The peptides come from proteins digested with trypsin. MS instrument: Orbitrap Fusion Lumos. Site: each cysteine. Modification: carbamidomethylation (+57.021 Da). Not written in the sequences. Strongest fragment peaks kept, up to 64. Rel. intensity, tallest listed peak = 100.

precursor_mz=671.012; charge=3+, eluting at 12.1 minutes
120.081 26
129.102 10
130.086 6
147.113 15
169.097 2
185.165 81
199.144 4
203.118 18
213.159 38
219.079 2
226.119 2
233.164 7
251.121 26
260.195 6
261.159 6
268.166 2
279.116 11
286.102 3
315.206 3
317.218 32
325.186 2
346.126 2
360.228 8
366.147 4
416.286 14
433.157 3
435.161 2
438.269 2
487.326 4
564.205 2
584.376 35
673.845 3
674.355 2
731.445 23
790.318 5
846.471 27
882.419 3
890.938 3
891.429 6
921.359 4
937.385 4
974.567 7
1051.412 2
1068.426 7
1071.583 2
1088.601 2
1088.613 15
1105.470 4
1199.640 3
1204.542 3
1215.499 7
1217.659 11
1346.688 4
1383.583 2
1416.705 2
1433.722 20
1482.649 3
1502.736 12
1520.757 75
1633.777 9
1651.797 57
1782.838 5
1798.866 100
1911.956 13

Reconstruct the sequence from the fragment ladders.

Precursor neutral mass is 2010.014 Da (m/z 671.012, charge state 3+).

Reading the y ions from the C-terminus, with water plus a proton (19.018) as the start:
y1 147.113: +128.095 = K
y2 260.195: +113.082 = L/I
y3 317.218: +57.023 = G
y4 416.286: +99.068 = V
y5 487.326: +71.040 = A
y6 584.376: +97.050 = P
y7 731.445: +147.069 = F
y8 846.471: +115.026 = D
y9 974.567: +128.096 = K
y10 1088.613: +114.046 = N
y11 1217.659: +129.046 = E
y12 1346.688: +129.029 = E
y13 1433.722: +87.034 = S
y14 1520.757: +87.035 = S
y15 1651.797: +131.040 = M
y16 1798.866: +147.069 = F
y17 1911.956: +113.090 = L/I
The gap from the last y ion to the whole peptide (MH+) is 99.07, which corresponds to V

b ladder, read from the N-terminal end, beginning with a proton (1.007):
b2 213.159: +212.152 = a gap that could be L/I + V
b3 360.228: +147.069 = F

The matched sequence, VLFMSSEENKDFPAVGLK, has a theoretical mass of 2010.013 Da. The ladders do not distinguish L from I.

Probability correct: 99%
Interpreted peaks:
y16: 1798.87
a2: 185.17
y14: 1520.76
y15: 1651.80
b2: 213.16
y6: 584.38
y3: 317.22
y8: 846.47
F immonium: 120.08
internal FM-CO: 251.12
y7: 731.45
y13: 1433.72
y10: 1088.61
y1: 147.11
y4: 416.29
y17: 1911.96
y14-H2O: 1502.74
y11: 1217.66
internal FM: 279.12
y1-H2O: 129.10
y15-H2O: 1633.78
b3: 360.23
internal LF-CO: 233.16
y9: 974.57
y2: 260.20
internal LF: 261.16
y16-NH3 2+: 891.43
y1-NH3: 130.09
internal FMS: 366.15
y12: 1346.69
y5: 487.33
y11-H2O: 1199.64
y12 2+: 673.85
y16-H2O 2+: 890.94
internal SSEE: 433.16
internal PAVG: 325.19
internal PAV: 268.17
internal PA: 169.10
y10-NH3: 1071.58
internal MS: 219.08
internal SEE: 346.13
y13-NH3: 1416.71
internal PAVGL: 438.27